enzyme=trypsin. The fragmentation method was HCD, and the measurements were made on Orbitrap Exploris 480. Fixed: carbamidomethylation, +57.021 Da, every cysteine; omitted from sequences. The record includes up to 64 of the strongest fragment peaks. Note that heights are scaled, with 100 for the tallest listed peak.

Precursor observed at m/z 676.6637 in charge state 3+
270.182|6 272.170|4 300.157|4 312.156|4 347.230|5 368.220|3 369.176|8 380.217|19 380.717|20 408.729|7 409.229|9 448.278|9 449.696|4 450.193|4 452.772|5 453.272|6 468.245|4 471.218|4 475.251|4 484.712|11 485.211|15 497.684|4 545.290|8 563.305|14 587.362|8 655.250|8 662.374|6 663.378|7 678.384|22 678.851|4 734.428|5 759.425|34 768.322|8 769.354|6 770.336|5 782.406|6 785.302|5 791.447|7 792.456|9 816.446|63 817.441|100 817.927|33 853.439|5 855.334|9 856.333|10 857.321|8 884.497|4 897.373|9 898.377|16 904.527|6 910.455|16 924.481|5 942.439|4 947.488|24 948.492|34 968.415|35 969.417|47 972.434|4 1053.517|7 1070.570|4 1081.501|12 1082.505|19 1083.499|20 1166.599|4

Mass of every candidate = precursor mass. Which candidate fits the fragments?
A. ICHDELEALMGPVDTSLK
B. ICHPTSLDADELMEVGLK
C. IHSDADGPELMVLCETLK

Answer: A (ICHDELEALMGPVDTSLK). The b and y ion matches total 14 for A, 0 for B and 0 for C.

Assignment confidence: 99%
Ions assigned:
y8	816.446
b8	968.415
y7	759.425
y9	947.488
y7^2	380.217
y5	563.305
b9	1081.501
b8^2	484.712
y4	448.278
b7	897.373
int GPVD	369.176
y5-H2O	545.290
b5	655.250
y8^2	408.729
y6	662.374
y3	347.230
int PVD	312.156